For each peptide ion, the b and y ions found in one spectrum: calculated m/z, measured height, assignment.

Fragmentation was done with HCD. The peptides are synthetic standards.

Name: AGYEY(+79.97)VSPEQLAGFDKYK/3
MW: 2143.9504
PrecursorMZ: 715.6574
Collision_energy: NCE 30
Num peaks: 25
129.066 5 b2
147.113 11 y1
292.129 9 b3
310.176 9 y2
414.716 5 y7(2+)
438.271 26 y3
471.258 8 y8(2+)
553.298 6 y4
648.335 58 y11(2+)
691.851 56 y12(2+)
741.385 23 y13(2+)
757.388 73 y6
828.425 100 y7
850.302 23 b7
862.900 41 y14(2+)
918.398 27 b16(2+)
927.422 16 y15(2+)
941.509 43 y8
1008.953 7 y16(2+)
1037.464 6 y17(2+)
1069.568 10 y9
1076.397 8 b9
1198.610 6 y10
1204.456 17 b10
1295.663 31 y11

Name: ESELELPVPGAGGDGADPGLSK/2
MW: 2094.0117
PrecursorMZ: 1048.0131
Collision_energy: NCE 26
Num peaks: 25
217.082 2 b2
234.145 4 y2
346.124 10 b3
459.209 14 b4
501.303 42 y5
588.251 32 b5
599.789 17 y14(2+)
616.330 4 y6
697.849 9 y16(2+)
701.335 33 b6
744.389 9 y8
754.391 13 y17(2+)
798.388 7 b7
859.416 1 y9
897.456 19 b8
916.437 2 y10
973.458 10 y11
1044.496 2 y12
1101.517 3 y13
1122.568 2 b11
1198.570 100 y14
1297.638 4 y15
1394.691 84 y16
1507.775 9 y17
1636.818 3 y18

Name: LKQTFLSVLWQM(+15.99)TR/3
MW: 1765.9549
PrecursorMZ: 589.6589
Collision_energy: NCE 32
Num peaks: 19
175.119 8 y1
242.186 6 b2
276.134 2 y4(2+)
276.167 10 y2
369.174 15 y5(2+)
370.245 3 b3
423.202 18 y3
425.716 7 y6(2+)
471.293 3 b4
551.261 63 y4
618.361 9 b5
731.445 9 b6
737.340 100 y5
818.477 22 b7
850.424 37 y6
917.545 26 b8
949.492 6 y7
1030.630 10 b9
1036.524 7 y8

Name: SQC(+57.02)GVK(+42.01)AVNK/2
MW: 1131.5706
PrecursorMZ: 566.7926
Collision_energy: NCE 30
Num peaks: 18
147.113 9 y1
216.098 66 b2
261.156 24 y2
350.721 1 y6(2+)
360.224 11 y3
376.129 15 b3
431.261 24 y4
433.150 3 b4
459.247 32 y8(2+)
523.277 2 y9(2+)
532.218 5 b5
601.367 44 y5
700.435 10 y6
702.324 2 b6
757.457 54 y7
773.361 2 b7
872.429 2 b8
917.487 100 y8

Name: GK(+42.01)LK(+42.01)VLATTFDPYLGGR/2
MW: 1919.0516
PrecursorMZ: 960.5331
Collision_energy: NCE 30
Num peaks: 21
175.119 3 y1
228.134 40 b2
232.140 2 y2
289.162 14 y3
341.218 25 b3
402.246 4 y4
511.324 28 b4
610.392 20 b5
662.362 100 y6
723.476 9 b6
777.389 9 y7
794.513 6 b7
895.561 2 b8
924.457 10 y8
1025.505 16 y9
1126.553 30 y10
1197.590 36 y11
1310.674 43 y12
1409.742 18 y13
1579.848 7 y14
1692.932 2 y15

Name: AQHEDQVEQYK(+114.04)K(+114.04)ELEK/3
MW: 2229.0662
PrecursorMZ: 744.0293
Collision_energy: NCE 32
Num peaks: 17
147.113 70 y1
200.103 38 b2
276.155 35 y2
337.162 38 b3
389.239 46 y3
466.204 36 b4
501.783 20 y6(2+)
518.282 42 y4
581.231 36 b5
709.290 100 b6
760.420 82 y5
808.358 72 b7
937.401 55 b8
1002.558 60 y6
1015.993 55 y14(2+)
1065.460 21 b9
1165.621 67 y7

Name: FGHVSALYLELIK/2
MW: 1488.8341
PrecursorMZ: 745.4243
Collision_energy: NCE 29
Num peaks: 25
147.113 41 y1
260.197 26 y2
342.156 100 b3
373.281 10 y3
441.224 42 b4
494.766 4 b9(2+)
502.324 6 y4
528.257 9 b5
559.287 12 b10(2+)
599.294 11 b6
615.408 5 y5
615.830 5 b11(2+)
643.379 81 y11(2+)
671.890 18 y12(2+)
712.378 12 b7
778.471 13 y6
875.441 11 b8
891.555 11 y7
962.592 14 y8
988.525 7 b9
1049.624 85 y9
1117.568 15 b10
1148.693 36 y10
1230.652 13 b11
1343.736 5 b12

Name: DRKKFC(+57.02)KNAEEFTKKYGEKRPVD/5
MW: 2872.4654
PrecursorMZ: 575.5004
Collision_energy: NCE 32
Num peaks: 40
134.045 40 y1
233.113 5 y2
264.666 16 b4(2+)
272.135 5 b2
307.685 9 y5(2+)
330.166 16 y3
338.200 12 b5(2+)
383.538 14 b9(3+)
400.230 5 b3
400.717 12 y7(2+)
418.216 14 b6(2+)
426.552 23 b10(3+)
440.914 16 y11(3+)
469.566 30 b11(3+)
482.263 49 b7(2+)
486.267 19 y4
489.937 84 y12(3+)
518.589 7 b12(3+)
528.325 16 b4
539.285 19 b8(2+)
546.296 58 y9(2+)
552.272 9 b13(3+)
574.803 30 b9(2+)
610.343 67 y10(2+)
614.362 35 y5
637.668 9 b15(3+)
639.325 53 b10(2+)
660.867 100 y11(2+)
680.357 14 y17(3+)
703.846 67 b11(2+)
733.700 12 y18(3+)
734.401 67 y12(2+)
743.405 14 y6
777.380 26 b12(2+)
798.923 53 y13(2+)
800.426 33 y7
827.904 9 b13(2+)
863.444 19 y14(2+)
963.489 33 y8
1091.584 7 y9

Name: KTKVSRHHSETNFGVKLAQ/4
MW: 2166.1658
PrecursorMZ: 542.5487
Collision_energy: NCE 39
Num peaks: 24
147.076 100 y1
218.114 16 y2
230.150 22 b2
331.198 8 y3
358.245 5 b3
397.551 3 b10(3+)
431.234 5 b11(3+)
459.293 32 y4
469.248 8 b12(3+)
487.786 14 b8(2+)
518.271 3 b13(3+)
531.302 14 b9(2+)
558.361 14 y5
595.823 22 b10(2+)
615.382 41 y6
646.347 19 b11(2+)
703.368 81 b12(2+)
762.451 8 y7
776.903 5 b13(2+)
805.413 27 b14(2+)
837.505 8 b7
854.948 14 b15(2+)
855.937 8 y15(2+)
974.564 5 b8

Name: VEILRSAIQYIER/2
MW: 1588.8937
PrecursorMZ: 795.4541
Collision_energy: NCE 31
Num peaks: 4
175.119 75 y1
229.118 25 b2
681.399 100 y11(2+)
979.521 25 y8

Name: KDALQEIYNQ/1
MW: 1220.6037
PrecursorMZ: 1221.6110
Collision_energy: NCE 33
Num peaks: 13
147.076 9 y1
244.129 26 b2
261.119 14 y2
315.166 14 b3
424.183 9 y3
556.309 35 b5
666.309 3 y5
685.352 97 b6
794.368 5 y6
798.436 100 b7
961.499 45 b8
978.489 2 y8
1075.542 18 b9